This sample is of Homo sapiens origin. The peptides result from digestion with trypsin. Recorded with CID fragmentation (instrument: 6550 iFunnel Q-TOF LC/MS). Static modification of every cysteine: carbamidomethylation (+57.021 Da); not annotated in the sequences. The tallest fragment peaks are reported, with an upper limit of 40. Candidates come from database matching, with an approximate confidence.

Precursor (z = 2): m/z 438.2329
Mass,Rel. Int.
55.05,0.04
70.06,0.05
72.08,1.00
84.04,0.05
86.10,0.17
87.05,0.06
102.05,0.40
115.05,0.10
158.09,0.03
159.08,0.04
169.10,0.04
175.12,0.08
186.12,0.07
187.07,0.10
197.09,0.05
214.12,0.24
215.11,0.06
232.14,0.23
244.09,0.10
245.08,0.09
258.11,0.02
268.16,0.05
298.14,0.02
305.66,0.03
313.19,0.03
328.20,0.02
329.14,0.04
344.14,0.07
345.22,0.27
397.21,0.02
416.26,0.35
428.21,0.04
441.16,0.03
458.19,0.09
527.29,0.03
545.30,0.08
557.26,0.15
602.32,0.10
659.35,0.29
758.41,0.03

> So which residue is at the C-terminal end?
Arginine (R)

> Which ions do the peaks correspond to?
imm. E (102.05), y3 (345.22), y2 (232.14), imm. L/I (86.10), y1 (175.12), b2 (186.12), y2-NH3 (215.11), imm. E-H2O (84.04), b2-NH3 (169.10), y1-NH3 (158.09), y3-NH3 (328.20), b3-NH3 (298.14)

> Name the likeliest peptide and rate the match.
KGETDIGR
Estimated confidence: very likely
Lower-ranked matches: -
Probable co-eluting peptide: VNVDEVGGEALGR/3 at m/z 438.89, with b2 (214.12), b3 (313.19), y4 (416.26), b4 (428.21), y5 (545.30), b5 (557.26), y6 (602.32), y7 (659.35), y8 (758.41)